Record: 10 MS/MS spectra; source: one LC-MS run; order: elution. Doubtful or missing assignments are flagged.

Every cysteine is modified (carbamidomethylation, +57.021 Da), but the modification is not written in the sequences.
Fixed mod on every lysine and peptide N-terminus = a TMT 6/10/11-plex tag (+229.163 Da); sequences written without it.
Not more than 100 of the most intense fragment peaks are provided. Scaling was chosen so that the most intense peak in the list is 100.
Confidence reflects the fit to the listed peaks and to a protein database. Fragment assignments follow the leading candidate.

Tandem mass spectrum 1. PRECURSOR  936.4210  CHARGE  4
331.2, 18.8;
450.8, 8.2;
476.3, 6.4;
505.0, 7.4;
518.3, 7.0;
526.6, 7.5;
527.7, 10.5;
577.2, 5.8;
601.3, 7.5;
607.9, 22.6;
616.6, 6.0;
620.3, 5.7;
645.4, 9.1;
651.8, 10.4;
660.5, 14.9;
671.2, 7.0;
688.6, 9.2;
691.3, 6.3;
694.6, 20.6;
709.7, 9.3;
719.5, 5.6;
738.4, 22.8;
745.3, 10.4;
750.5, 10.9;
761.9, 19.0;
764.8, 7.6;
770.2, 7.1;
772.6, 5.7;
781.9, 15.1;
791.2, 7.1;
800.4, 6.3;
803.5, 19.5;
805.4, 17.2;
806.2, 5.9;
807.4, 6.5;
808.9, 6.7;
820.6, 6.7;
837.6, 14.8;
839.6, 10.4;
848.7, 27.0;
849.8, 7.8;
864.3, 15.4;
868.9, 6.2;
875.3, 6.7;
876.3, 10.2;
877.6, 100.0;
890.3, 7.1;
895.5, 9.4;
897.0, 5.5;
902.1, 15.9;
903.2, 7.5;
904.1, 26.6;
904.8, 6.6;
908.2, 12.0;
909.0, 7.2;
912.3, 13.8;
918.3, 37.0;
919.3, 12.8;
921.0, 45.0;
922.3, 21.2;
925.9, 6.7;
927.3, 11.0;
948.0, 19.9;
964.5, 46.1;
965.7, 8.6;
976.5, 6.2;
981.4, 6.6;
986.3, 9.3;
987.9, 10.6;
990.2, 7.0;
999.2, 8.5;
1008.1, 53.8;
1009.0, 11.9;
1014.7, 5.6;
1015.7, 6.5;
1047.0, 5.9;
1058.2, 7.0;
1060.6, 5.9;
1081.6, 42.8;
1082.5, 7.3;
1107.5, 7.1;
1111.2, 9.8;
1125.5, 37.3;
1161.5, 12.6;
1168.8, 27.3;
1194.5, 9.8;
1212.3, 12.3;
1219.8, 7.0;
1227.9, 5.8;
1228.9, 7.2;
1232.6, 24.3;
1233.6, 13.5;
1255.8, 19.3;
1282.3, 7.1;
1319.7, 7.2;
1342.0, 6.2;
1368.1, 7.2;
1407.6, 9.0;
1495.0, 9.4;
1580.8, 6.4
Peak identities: 601.3 = y9++ | 688.6 = y11++ | 761.9 = y12++ | 805.4 = y13++ | 877.6 = y15++ | 921.0 = y16++ | 964.5 = y17++ | 1008.1 = y18++ | 1081.6 = y19++ | 1125.5 = y20++ | 750.5 = y20+++ | 1168.8 = y21++ | 1212.3 = y22++ | 1255.8 = y23++ | 837.6 = y23+++ | 331.2 = b1+ | 1060.6 = b8+ | 1161.5 = b9+ | 1232.6 = b10+ | 1319.7 = b11+ | 660.5 = b11++ | 1580.8 = b14+ | 908.2 = b16++ | 1233.6 = b10+ iso1
Assignment: TPPSSNSCTASSSSFSSSGSSM(ox)SSSQNQHGSSK via the M+1 peak (highly likely, 90%)
Cleavages seen: 16 of 32
Measured neutral mass: 3741.655 Da (M+1 peak)
Residues whose order the peaks leave open: P2-C8, G19-S20, S25-K33

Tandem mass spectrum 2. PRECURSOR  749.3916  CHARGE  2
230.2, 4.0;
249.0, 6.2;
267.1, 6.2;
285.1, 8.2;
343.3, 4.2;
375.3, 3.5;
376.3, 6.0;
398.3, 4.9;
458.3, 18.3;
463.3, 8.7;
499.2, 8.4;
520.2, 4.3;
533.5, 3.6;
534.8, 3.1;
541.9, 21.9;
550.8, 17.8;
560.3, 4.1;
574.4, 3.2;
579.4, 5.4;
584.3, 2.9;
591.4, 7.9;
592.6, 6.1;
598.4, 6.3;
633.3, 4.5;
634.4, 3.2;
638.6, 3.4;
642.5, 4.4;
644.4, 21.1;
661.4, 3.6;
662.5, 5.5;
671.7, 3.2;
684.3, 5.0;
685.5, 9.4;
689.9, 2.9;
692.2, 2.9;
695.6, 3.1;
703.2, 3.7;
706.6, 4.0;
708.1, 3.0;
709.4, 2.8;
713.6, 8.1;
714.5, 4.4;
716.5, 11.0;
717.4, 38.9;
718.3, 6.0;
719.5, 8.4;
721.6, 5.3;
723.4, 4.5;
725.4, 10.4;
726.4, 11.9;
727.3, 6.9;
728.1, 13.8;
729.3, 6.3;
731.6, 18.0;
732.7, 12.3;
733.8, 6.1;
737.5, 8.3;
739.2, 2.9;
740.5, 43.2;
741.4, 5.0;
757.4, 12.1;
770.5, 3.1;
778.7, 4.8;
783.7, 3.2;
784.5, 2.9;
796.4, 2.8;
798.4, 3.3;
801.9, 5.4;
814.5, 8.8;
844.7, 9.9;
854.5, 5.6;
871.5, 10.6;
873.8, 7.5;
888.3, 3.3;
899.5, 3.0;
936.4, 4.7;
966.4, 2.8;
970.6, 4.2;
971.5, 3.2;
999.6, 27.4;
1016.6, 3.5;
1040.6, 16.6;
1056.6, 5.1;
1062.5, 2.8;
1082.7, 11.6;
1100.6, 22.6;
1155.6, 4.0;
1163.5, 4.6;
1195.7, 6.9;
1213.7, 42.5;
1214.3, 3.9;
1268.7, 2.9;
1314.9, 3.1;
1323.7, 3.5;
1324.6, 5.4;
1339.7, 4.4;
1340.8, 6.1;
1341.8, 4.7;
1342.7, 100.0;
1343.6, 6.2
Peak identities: 285.1 = y2+ | 398.3 = y3+ | 499.2 = y4+ | 684.3 = y6+ | 854.5 = y8+ | 1040.6 = y10+ | 1155.6 = y11+ | 343.3 = b1+ | 458.3 = b2+ | 644.4 = b4+ | 757.4 = b5+ | 814.5 = b6+ | 871.5 = b7+ | 999.6 = b8+ | 1100.6 = b9+ | 1213.7 = b10+ | 1342.7 = b11+ | 267.1 = y2-H2O+ | 723.4 = y7-H2O+ | 966.4 = y9-NH3+ | 796.4 = b6-H2O+ | 1082.7 = b9-H2O+ | 1195.7 = b10-H2O+ | 1324.6 = b11-H2O+ | 740.5 = parent-H2O++ | 1343.6 = b11+ iso1
Assignment: LDGELGGQTLEH (almost certain, 99%)
Cleavages seen: 10 of 11
Measured neutral mass: 1496.769 Da
Peptide ends: one end was not made by the enzyme
Residues whose order the peaks leave open: G3-E4

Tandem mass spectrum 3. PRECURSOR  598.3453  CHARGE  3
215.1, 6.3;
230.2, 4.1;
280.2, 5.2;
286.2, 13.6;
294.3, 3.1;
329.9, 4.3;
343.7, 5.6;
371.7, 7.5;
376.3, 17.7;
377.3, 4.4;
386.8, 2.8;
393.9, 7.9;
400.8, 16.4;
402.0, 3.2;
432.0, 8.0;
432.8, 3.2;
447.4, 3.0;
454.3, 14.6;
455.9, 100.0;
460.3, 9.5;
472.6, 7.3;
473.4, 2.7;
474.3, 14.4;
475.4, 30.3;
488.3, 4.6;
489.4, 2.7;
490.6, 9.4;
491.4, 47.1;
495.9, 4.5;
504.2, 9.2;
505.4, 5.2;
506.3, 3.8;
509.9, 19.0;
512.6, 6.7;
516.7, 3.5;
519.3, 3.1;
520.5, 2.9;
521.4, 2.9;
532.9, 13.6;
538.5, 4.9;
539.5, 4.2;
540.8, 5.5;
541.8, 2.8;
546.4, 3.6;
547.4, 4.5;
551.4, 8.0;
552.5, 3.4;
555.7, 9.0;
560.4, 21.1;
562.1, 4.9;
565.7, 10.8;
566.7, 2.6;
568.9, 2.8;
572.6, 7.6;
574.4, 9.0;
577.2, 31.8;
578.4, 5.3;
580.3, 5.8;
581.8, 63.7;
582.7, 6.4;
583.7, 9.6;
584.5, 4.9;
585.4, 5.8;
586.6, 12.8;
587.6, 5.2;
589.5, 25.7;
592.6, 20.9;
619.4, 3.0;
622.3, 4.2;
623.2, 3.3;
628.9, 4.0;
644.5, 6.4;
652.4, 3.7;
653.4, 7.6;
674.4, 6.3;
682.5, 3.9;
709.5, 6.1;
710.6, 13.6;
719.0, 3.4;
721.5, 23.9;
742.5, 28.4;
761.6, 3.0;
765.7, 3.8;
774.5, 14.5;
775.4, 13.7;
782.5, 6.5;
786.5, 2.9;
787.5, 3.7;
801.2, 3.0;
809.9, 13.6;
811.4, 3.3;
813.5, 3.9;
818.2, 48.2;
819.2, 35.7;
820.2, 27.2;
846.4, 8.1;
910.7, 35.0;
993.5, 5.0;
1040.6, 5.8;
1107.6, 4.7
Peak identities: 674.4 = y5+ | 846.4 = y7+ | 993.5 = y8+ | 1107.6 = y9+ | 400.8 = b3++ | 474.3 = b4++ | 509.9 = b5++ | 560.4 = b6++ | 710.6 = b8++ | 774.5 = b9++ | 809.9 = b10++ | 782.5 = b3-H2O+ | 592.6 = parent-H2O+++
Assignment: KVNFATWNQAR (almost certain, 99%)
Cleavages seen: 8 of 10
Measured neutral mass: 1792.014 Da
Peptide ends: one end was not made by the enzyme
Residues whose order the peaks leave open: K1-V2, W7-N8

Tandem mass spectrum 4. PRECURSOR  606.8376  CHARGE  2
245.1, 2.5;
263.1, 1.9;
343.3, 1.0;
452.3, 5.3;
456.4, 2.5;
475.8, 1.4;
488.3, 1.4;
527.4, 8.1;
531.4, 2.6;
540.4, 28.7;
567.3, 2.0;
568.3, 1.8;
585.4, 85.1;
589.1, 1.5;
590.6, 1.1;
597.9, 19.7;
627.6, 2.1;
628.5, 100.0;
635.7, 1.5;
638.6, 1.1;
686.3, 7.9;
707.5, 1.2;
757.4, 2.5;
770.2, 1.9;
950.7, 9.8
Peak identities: 585.4 = y5+ | 686.3 = y6+ | 757.4 = y7+ | 343.3 = b1+ | 456.4 = b2+ | 527.4 = b3+ | 628.5 = b4+ | 950.7 = b7+ | 245.1 = y2-H2O+ | 567.3 = y5-H2O+ | 707.5 = b5-H2O+ | 597.9 = parent-H2O++
Assignment: ILATPPQED (almost certain, 99%)
Cleavages seen: 5 of 8
Measured neutral mass: 1211.661 Da
Peptide ends: one end was not made by the enzyme
Residues whose order the peaks leave open: P5-Q7, E8-D9

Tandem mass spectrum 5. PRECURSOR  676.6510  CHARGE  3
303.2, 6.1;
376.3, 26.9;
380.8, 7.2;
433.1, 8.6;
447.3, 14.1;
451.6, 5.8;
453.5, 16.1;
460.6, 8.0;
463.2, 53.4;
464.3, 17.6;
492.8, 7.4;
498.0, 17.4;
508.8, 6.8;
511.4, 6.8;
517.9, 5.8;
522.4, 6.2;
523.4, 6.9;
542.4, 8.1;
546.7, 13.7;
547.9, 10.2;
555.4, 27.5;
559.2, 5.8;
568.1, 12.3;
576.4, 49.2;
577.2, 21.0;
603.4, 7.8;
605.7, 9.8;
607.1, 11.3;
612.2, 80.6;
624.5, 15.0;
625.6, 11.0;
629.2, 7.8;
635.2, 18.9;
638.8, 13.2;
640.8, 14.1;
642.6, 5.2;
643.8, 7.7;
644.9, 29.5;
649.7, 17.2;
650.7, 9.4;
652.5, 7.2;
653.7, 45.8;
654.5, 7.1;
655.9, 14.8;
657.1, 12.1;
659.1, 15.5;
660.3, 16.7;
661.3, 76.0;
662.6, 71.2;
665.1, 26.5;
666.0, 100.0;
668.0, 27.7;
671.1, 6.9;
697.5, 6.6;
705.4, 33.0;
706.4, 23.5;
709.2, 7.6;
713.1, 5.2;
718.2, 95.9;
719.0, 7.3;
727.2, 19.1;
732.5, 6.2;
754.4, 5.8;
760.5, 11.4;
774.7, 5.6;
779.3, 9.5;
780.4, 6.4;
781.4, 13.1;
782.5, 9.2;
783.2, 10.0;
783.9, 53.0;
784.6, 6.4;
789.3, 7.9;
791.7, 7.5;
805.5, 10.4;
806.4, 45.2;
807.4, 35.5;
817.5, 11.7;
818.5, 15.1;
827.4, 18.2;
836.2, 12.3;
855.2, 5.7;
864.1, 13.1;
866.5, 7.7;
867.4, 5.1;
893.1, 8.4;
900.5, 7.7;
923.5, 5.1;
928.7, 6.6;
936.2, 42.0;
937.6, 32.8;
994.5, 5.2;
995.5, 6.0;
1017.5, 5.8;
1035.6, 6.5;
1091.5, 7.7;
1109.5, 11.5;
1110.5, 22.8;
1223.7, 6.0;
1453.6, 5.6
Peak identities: 303.2 = y2+ | 463.2 = y3+ | 576.4 = y4+ | 705.4 = y5+ | 806.4 = y6+ | 517.9 = y8++ | 1453.6 = y13+ | 779.3 = b5+ | 866.5 = b6+ | 923.5 = b7+ | 994.5 = b8+ | 498.0 = b8++ | 1109.5 = b9+ | 555.4 = b9++ | 612.2 = b10++ | 662.6 = b11++ | 1017.5 = y8-NH3+ | 817.5 = y15-H2O++ | 1091.5 = b9-H2O+ | 653.7 = b11-H2O++ | 727.2 = b12++ or y13++ | 464.3 = y3+ iso1 | 577.2 = y4+ iso1 | 867.4 = b6+ iso1
Assignment: M(ox)TN(-nh3)GFSGADLTEICQR (about even, 60%)
Measured neutral mass: 2026.931 Da

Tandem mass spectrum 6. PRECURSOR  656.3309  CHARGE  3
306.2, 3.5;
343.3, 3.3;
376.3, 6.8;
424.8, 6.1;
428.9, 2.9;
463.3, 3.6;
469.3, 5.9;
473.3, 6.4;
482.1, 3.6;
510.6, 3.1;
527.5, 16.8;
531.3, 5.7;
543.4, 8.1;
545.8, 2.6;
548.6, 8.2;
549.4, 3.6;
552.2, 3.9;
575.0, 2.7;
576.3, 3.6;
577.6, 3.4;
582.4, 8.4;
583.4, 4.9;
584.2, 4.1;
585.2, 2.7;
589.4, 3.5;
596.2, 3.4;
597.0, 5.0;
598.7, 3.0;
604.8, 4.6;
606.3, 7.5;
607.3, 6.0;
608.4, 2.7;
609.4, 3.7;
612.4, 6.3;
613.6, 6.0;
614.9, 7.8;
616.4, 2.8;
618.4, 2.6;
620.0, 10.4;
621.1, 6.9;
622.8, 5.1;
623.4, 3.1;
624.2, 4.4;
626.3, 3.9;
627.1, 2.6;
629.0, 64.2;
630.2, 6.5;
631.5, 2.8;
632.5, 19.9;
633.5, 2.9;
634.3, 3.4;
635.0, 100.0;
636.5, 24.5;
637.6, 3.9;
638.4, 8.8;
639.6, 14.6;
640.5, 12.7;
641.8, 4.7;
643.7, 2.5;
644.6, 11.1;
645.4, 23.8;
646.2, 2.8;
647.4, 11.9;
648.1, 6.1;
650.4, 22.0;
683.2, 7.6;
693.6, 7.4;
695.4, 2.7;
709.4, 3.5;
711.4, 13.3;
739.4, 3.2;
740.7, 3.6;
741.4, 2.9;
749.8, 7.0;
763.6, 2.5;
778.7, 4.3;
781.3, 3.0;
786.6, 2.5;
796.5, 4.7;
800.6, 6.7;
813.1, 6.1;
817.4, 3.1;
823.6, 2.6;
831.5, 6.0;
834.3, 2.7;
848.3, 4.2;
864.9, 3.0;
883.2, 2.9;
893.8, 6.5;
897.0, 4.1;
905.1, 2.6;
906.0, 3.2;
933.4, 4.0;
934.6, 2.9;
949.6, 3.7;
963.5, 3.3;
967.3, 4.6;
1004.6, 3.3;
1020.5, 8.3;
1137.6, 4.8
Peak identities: 306.2 = y2+ | 469.3 = y3+ | 582.4 = y4+ | 711.4 = y5+ | 963.5 = y7+ | 1020.5 = y8+ | 343.3 = b1+ | 527.5 = b3+ | 800.6 = b5+ | 1004.6 = b7+ | 629.0 = b9++ | 620.0 = b9-H2O++ | 650.4 = parent-H2O+++
Assignment: ILALCM(ox)GN(deam)HELYMR (almost certain, 99%)
Cleavages seen: 9 of 13
Measured neutral mass: 1965.971 Da
Residues whose order the peaks leave open: L2-A3, L4-C5, N8-H9, M13-R14

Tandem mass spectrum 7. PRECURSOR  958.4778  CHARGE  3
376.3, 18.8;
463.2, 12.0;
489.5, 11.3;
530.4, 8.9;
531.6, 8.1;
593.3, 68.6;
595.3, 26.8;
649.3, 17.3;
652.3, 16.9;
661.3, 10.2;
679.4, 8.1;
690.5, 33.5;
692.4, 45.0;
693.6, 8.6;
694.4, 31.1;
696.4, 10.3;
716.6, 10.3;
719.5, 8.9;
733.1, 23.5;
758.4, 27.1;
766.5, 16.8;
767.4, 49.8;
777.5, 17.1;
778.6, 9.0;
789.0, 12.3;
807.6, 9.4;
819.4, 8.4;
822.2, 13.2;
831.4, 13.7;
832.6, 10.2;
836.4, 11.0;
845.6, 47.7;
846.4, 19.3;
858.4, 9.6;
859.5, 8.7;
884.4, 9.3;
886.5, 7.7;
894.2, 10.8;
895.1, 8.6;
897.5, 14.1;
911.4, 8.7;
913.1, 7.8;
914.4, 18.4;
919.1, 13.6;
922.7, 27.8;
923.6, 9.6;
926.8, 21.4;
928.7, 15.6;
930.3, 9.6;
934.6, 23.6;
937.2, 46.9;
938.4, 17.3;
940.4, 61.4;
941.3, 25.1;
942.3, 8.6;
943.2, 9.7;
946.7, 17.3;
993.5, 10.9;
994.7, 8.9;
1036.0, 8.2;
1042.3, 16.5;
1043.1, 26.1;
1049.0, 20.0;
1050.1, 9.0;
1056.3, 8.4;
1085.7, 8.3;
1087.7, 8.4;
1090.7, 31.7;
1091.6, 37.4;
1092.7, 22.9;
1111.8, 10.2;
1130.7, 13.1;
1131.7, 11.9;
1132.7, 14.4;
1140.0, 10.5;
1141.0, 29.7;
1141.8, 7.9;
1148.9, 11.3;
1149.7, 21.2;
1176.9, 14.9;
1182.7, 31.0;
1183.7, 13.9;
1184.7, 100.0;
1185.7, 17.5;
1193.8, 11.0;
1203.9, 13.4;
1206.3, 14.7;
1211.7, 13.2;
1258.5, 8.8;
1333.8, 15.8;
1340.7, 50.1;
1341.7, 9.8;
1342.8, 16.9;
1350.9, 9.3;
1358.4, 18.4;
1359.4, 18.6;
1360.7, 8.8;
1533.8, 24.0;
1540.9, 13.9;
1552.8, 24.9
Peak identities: 376.3 = y1+ | 690.5 = y4+ | 777.5 = y5+ | 940.4 = y6+ | 1087.7 = y7+ | 1184.7 = y8+ | 1533.8 = y11+ | 767.4 = y11++ | 993.5 = y15++ | 1042.3 = y16++ | 1090.7 = y17++ | 1140.0 = y18++ | 595.3 = b3+ | 694.4 = b4+ | 1340.7 = b10+ | 1552.8 = b12+ | 845.6 = b13++ | 894.2 = b14++ | 1049.0 = b16++ | 1149.7 = b18++ | 1206.3 = b19++ | 1211.7 = b9-H2O+ | 778.6 = y5+ iso1 | 941.3 = y6+ iso1 | 1185.7 = y8+ iso1 | 1341.7 = b10+ iso1
Assignment: SYDVPPPPM(ox)E(-h2o)PDHPFYSNISK (more likely than not, 75%)
Measured neutral mass: 2872.412 Da

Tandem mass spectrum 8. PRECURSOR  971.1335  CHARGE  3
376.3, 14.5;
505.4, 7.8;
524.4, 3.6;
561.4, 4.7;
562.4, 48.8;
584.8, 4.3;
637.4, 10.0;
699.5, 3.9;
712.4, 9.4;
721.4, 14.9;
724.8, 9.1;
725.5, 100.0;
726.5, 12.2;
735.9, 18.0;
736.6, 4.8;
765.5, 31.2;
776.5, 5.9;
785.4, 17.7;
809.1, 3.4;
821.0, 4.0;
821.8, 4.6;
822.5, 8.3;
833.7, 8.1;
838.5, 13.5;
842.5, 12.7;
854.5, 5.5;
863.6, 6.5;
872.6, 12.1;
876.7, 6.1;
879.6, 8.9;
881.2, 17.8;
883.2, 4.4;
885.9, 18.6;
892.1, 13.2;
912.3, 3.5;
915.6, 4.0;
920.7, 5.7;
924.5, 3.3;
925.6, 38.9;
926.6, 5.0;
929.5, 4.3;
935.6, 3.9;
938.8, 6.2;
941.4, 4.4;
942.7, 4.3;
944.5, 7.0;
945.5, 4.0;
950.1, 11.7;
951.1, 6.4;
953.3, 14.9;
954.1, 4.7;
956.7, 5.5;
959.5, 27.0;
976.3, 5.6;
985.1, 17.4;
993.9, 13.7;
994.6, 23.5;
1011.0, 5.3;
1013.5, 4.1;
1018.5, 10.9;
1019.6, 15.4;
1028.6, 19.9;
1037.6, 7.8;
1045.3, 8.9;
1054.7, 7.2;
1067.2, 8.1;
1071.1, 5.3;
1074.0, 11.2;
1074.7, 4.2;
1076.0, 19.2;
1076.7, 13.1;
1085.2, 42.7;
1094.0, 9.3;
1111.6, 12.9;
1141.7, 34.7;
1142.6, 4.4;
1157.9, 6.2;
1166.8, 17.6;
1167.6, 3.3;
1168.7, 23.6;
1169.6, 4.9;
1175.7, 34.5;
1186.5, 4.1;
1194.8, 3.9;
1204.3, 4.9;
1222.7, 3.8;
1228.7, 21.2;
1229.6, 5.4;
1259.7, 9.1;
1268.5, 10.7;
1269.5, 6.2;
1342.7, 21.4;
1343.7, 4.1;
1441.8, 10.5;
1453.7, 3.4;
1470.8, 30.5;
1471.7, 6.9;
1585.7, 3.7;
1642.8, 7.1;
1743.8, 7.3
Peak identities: 376.3 = y1+ | 505.4 = y2+ | 562.4 = y3+ | 725.5 = y4+ | 838.5 = y5+ | 925.6 = y6+ | 1054.7 = y7+ | 1111.6 = y8+ | 1168.7 = y9+ | 1441.8 = y12+ | 721.4 = y12++ | 785.4 = y13++ | 842.5 = y14++ | 885.9 = y15++ | 959.5 = y16++ | 1074.0 = y19++ | 1194.8 = y21++ | 524.4 = b2+ | 637.4 = b3+ | 765.5 = b4+ | 822.5 = b5+ | 879.6 = b6+ | 994.6 = b7+ | 1141.7 = b8+ | 1228.7 = b9+ | 1342.7 = b10+ | 1470.8 = b11+ | 735.9 = b11++ | 1585.7 = b12+ | 1642.8 = b13+ | 1743.8 = b14+ | 872.6 = b14++ | 929.5 = b16++ | 993.9 = b17++ | 1094.0 = b19++ | 1175.7 = b20++ | 1204.3 = b21++ | 712.4 = y12-H2O++ | 833.7 = y14-H2O++ | 1453.7 = b11-NH3+ | 863.6 = b14-H2O++ | 892.1 = b15-H2O++ | 985.1 = b17-H2O++ | 1028.6 = b18-H2O++ | 1085.2 = b19-H2O++ | 1166.8 = b20-H2O++ | 1268.5 = b22++ or y22++ | 726.5 = y4+ iso1 | 926.6 = y6+ iso1 | 1142.6 = b8+ iso1 | 1169.6 = y9+ iso1 | 1229.6 = b9+ iso1 | 1343.7 = b10+ iso1 | 1471.7 = b11+ iso1
Assignment: FM(ox)IQGGDFSNQN(deam)GTGGESIYGEK (highly likely, 95%)
Cleavages seen: 21 of 22
Measured neutral mass: 2910.379 Da
Residues whose order the peaks leave open: F1-M2

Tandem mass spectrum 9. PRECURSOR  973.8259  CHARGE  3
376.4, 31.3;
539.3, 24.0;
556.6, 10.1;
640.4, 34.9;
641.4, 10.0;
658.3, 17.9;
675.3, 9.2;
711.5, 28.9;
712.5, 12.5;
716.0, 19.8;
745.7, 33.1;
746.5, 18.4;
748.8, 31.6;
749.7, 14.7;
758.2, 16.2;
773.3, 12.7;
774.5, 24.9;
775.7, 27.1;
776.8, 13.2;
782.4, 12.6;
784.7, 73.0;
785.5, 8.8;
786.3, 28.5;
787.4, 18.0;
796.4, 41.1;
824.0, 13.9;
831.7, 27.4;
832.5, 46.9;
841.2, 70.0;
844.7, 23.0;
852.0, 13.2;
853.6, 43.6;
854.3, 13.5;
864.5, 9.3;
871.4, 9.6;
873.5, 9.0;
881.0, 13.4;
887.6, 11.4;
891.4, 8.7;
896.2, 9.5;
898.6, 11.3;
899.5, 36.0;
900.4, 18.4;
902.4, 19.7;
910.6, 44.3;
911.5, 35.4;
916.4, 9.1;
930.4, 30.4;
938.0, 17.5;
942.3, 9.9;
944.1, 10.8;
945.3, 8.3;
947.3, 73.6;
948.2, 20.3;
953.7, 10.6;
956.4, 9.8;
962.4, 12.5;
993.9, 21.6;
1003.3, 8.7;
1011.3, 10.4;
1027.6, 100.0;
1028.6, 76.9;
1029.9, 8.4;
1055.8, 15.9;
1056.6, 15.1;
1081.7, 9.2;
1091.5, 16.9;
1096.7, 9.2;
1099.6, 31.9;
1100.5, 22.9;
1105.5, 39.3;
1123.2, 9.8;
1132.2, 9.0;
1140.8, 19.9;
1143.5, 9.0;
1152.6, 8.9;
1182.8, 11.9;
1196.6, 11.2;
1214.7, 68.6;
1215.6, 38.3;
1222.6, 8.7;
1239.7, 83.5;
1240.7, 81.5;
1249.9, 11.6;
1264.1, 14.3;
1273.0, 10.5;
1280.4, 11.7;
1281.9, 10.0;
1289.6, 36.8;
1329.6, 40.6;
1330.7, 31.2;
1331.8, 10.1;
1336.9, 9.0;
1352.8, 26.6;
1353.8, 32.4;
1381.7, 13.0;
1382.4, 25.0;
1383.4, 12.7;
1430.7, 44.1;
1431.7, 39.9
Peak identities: 376.4 = y1+ | 539.3 = y2+ | 640.4 = y3+ | 711.5 = y4+ | 1099.6 = y7+ | 1214.7 = y8+ | 1329.6 = y9+ | 1430.7 = y10+ | 716.0 = y10++ | 784.7 = y11++ | 841.2 = y12++ | 898.6 = y13++ | 947.3 = y14++ | 1011.3 = y15++ | 1289.6 = y19++ | 658.3 = b3+ | 899.5 = b5+ | 1027.6 = b6+ | 1239.7 = b8+ | 1352.8 = b9+ | 745.7 = b10++ | 796.4 = b11++ | 853.6 = b12++ | 1105.5 = b16++ | 1140.8 = b17++ | 1222.6 = b8-NH3+ | 641.4 = y3+ iso1 | 712.5 = y4+ iso1 | 900.4 = b5+ iso1 | 1028.6 = b6+ iso1 | 1100.5 = y7+ iso1 | 1215.6 = y8+ iso1 | 1240.7 = b8+ iso1 | 1330.7 = y9+ iso1 | 1431.7 = y10+ iso1
Assignment: IWEQIQPDLHTN(deam)DECVATYK (almost certain, 98%)
Cleavages seen: 15 of 19
Measured neutral mass: 2918.456 Da
Residues whose order the peaks leave open: W2-E3, Q4-I5, E14-V16

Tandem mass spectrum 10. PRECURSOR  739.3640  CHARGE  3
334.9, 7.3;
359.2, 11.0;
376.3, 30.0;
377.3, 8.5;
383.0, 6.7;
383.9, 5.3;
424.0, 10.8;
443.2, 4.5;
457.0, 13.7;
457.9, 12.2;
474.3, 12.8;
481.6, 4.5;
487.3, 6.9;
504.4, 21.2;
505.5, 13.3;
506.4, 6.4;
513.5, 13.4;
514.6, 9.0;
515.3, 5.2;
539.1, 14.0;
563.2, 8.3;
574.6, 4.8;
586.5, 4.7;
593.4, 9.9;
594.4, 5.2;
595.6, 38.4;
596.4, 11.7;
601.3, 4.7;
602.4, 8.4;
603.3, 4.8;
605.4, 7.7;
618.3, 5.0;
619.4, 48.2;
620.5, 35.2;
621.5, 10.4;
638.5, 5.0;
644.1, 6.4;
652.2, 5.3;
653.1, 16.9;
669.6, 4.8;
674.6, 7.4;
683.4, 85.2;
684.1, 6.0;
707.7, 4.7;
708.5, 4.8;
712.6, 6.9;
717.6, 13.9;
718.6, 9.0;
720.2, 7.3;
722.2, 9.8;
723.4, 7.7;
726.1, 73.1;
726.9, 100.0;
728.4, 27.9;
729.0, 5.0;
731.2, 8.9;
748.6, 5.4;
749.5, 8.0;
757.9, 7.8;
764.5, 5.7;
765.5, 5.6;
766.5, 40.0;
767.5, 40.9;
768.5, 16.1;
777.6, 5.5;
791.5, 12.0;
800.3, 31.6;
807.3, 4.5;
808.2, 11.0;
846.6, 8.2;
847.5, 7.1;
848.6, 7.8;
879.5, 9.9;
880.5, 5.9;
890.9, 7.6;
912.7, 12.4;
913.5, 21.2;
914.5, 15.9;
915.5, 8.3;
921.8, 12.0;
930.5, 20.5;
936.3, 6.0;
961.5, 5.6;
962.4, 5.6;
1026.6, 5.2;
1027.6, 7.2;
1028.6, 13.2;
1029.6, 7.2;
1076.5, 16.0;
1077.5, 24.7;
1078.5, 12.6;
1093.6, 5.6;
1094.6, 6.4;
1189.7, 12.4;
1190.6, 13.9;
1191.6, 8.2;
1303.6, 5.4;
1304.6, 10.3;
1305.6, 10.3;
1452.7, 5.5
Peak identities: 376.3 = y1+ | 504.4 = y2+ | 619.4 = y3+ | 766.5 = y4+ | 913.5 = y5+ | 1027.6 = y6+ | 800.3 = y11++ | 618.3 = b4+ | 961.5 = b7+ | 1076.5 = b8+ | 539.1 = b8++ | 1189.7 = b9+ | 595.6 = b9++ | 1303.6 = b10+ | 726.1 = b11++ | 359.2 = y1-NH3+ | 487.3 = y2-NH3+ | 377.3 = y1+ iso1 | 914.5 = y5+ iso1
Assignment: DASDDLDDLNFFN(deam)QK (more likely than not, 75%); else DASDDLDDLNFFNQ(deam)K (less likely, 20%)
The fragments leave the site open.
Measured neutral mass: 2215.070 Da

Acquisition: The sample was obtained from Homo sapiens. Sample details: run type: fraction series; strain: Jurkat; material: cells; health: T-cell acute lymphoblastic leukemia cell line; time: 4 hours; tmt channels: vehicle (DMSO) x3, ALV1 1 µM, ALV2 1 µM; fraction: 8. The proteins were cleaved with trypsin. Setup: Orbitrap Fusion Lumos, CID. MS2 resolution: low (0.5 m/z tolerance).